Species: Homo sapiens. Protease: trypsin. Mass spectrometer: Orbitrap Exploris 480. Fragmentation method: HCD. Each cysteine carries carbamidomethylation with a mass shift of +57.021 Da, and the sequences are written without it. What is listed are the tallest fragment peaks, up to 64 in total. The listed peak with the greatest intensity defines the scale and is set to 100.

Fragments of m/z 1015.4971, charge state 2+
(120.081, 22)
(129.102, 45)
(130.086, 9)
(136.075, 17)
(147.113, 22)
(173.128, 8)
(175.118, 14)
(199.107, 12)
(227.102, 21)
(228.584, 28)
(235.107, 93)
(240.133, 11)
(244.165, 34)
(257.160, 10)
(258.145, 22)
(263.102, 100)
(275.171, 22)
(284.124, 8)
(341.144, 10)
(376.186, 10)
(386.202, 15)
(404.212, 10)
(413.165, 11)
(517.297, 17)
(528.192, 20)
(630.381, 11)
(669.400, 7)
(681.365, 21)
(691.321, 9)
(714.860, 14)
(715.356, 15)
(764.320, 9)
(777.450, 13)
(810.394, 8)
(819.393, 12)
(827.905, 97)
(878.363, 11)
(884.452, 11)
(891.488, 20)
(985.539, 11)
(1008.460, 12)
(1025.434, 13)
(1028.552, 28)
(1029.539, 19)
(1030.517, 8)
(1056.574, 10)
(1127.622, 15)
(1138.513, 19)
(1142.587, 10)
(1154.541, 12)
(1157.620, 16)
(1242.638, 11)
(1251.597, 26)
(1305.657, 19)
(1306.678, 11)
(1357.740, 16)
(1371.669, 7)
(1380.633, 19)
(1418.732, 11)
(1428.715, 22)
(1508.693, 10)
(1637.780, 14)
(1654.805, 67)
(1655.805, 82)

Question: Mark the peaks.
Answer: 120.081 is imm(F), 129.102 is y1-H2O, 130.086 is y1-NH3, 147.113 is y1, 199.107 is int. PE-CO, 227.102 is int. PE, 235.107 is a2, 257.160 is y2-H2O, 258.145 is y2-NH3, 263.102 is b2, 275.171 is y2, 284.124 is int. PEG, 376.186 is b3, 386.202 is y3-H2O, 404.212 is y3, 413.165 is int. PEGE, 517.297 is y4, 528.192 is int. PEGED, 630.381 is y5, 714.860 is y12²⁺, 715.356 is y12²⁺ M+1, 777.450 is y6, 819.393 is y14-NH3²⁺, 827.905 is y14²⁺, 884.452 is y15²⁺, 891.488 is y7, 1028.552 is y8, 1127.622 is y9, 1242.638 is y10, 1428.715 is y12, 1637.780 is y14-NH3, 1654.805 is y14, 1655.805 is y14 M+1

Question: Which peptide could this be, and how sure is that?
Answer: DFLPEGEDVHNFLLEQK - 99%

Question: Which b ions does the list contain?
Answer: b2 and b3.

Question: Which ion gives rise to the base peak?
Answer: The ion b2 accounts for m/z 263.102: the first 2 residues (DF), charge 1+.

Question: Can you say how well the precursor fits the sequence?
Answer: Using the theoretical m/z of 1015.4969, one obtains an error of +0.2 ppm.